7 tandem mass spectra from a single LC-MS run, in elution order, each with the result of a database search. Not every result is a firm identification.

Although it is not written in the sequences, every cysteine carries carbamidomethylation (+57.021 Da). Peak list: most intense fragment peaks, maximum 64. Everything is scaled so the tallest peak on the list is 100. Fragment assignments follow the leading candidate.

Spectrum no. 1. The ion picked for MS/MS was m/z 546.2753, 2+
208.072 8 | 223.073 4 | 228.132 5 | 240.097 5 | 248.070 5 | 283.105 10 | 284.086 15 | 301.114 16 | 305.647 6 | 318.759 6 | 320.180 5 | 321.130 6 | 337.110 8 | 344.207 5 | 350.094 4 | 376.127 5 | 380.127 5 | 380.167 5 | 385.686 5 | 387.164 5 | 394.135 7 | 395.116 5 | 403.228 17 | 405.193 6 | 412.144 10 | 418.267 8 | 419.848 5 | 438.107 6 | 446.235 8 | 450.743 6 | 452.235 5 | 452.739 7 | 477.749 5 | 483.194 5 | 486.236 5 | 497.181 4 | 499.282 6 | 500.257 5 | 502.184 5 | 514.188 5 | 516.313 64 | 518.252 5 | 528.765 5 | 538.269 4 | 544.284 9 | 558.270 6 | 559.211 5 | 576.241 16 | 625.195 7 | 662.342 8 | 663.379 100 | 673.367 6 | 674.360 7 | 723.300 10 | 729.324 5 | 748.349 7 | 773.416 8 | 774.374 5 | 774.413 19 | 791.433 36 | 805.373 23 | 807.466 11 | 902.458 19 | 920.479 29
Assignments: -
Best hit: none found

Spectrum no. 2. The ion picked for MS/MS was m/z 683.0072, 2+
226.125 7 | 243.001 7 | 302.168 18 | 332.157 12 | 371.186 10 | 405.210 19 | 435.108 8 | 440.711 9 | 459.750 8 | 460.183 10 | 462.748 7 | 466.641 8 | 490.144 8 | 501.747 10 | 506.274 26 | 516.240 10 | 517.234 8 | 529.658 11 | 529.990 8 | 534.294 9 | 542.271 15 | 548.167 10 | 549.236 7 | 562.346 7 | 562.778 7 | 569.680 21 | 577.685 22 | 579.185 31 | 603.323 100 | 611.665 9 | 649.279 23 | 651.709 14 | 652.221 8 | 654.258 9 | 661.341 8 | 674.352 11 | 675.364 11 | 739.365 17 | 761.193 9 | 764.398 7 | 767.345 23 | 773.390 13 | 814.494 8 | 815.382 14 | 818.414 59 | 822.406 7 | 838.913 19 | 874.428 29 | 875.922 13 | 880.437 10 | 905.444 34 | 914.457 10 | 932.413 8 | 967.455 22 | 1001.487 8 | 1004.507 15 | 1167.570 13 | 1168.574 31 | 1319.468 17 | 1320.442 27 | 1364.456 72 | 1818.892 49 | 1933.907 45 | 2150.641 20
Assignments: -
Best hit: no reliable match

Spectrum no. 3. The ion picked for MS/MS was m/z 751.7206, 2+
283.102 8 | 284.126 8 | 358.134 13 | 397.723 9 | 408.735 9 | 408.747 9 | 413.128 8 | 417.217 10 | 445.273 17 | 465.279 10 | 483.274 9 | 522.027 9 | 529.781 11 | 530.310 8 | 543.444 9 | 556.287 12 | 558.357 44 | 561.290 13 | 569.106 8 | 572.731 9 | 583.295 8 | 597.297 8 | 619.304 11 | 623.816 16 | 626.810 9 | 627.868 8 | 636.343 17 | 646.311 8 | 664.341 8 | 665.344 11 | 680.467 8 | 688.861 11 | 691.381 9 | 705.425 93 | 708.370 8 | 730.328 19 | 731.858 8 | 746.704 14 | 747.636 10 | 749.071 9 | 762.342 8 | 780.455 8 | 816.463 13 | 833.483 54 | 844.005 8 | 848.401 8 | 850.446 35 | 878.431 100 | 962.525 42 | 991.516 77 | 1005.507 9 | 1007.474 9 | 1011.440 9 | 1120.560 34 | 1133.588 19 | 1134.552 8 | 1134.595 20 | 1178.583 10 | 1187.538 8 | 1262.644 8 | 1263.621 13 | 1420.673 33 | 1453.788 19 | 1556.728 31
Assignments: -
Best hit: no confident match

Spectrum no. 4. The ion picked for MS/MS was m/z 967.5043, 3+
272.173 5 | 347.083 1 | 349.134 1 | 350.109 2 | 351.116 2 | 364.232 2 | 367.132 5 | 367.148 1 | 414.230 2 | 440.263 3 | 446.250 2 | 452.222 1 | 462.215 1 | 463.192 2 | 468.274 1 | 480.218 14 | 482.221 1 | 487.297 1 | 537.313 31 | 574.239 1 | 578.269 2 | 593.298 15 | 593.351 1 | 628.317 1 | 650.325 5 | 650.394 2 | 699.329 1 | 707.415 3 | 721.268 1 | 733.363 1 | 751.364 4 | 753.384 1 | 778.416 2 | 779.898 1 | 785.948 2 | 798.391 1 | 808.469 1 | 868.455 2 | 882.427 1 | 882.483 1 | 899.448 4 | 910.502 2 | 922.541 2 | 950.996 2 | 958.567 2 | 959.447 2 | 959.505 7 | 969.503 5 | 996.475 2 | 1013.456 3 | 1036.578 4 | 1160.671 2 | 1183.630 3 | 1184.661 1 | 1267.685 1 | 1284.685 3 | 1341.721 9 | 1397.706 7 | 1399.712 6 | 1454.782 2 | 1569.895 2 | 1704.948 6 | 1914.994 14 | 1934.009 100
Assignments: -
Best hit: unassigned
Seems to contain ions of: DNHLLGTFDLTGIPPAPR (2+), giving 272.173: y2 | 440.263: y4 | 480.218: b4 | 537.313: y5 | 650.325: b6 | 650.394: y6 | 707.415: y7 | 808.469: y8 | 1036.578: y10 | 1341.721: y13 | 1397.706: b13 | 1704.948: y16

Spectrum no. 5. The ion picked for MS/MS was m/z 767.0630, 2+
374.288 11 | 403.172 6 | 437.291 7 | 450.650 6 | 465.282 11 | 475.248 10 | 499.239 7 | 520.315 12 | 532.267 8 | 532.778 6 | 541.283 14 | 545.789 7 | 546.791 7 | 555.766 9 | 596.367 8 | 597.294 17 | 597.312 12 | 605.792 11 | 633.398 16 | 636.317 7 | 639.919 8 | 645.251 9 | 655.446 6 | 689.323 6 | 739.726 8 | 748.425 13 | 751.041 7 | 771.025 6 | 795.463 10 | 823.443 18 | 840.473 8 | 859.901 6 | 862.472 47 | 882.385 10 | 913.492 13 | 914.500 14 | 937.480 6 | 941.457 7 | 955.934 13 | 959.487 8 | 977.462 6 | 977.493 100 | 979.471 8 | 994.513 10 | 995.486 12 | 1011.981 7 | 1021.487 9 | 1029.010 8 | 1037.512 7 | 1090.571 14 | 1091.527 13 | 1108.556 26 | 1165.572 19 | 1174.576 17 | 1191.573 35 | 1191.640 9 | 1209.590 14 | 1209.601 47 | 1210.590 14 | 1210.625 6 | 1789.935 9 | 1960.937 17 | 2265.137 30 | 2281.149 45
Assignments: -
Best hit: unidentified
Seems to contain ions of: IITHPNFNGNTLDNDIM[Oxidation]LIK (3+), giving 465.282: b4 | 520.315: y4 | 633.398: y5 | 748.425: y6 | 823.443: b7 | 862.472: y7 | 977.493: y8 | 994.513: b9 | 1108.556: b10 | 1209.601: b11

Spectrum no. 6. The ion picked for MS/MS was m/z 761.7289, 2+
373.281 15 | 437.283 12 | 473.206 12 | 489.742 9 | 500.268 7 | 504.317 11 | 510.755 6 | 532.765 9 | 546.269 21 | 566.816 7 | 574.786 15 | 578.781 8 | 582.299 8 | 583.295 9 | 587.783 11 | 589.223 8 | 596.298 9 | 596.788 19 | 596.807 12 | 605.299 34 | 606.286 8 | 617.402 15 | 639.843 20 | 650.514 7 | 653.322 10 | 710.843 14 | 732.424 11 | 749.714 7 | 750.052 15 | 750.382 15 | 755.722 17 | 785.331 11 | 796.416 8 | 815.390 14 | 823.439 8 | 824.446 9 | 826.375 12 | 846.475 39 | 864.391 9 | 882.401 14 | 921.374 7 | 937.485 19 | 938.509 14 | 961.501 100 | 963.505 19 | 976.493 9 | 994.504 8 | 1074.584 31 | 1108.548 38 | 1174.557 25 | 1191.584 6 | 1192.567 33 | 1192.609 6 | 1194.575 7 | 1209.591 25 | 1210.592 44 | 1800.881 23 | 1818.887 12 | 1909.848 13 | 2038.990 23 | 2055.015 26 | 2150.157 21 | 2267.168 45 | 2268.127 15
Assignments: -
Best hit: unassigned
Seems to contain ions of: IITHPNFNGNTLDNDIMLIK (3+), giving 373.281: y3 | 617.402: y5 | 846.475: y7 | 937.485: b8 | 961.501: y8 | 994.504: b9 | 1074.584: y9 | 1108.548: b10

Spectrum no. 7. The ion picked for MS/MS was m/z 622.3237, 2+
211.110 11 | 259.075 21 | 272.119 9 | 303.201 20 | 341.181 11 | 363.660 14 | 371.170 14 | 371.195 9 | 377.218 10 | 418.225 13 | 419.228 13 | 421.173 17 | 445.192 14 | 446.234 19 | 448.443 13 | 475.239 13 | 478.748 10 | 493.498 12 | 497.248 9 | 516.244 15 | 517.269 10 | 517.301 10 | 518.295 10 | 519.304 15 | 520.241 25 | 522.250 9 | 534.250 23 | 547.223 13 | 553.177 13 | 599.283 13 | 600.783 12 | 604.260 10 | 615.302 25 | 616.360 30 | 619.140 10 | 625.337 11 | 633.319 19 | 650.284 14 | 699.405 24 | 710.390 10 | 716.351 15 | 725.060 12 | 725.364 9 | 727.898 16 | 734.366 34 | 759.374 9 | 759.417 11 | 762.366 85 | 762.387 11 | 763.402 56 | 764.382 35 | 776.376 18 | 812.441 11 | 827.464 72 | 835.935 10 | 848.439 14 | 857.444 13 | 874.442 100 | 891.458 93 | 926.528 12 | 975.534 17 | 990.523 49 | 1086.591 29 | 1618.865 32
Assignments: -
Best hit: unidentified
Seems to contain ions of: LGFSEVELVQM[Oxidation]VVDGVK (3+), giving 303.201: y3 | 517.301: y5 | 762.366: b7 | 763.402: y7 | 891.458: y8 | 990.523: y9

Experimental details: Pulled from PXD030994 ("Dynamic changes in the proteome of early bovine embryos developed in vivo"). The specimen is from Bos taurus. The study follows proteome changes across preimplantation development of bovine embryos produced in vivo in superovulated, inseminated donor cows. Pools of embryos at successive stages (8-12 cell, morula, compact morula, blastocyst in these runs) were compared by label-free spectral counting, with pairwise comparisons between consecutive stages. Protease for the digest: trypsin. These spectra were measured on timsTOF Pro.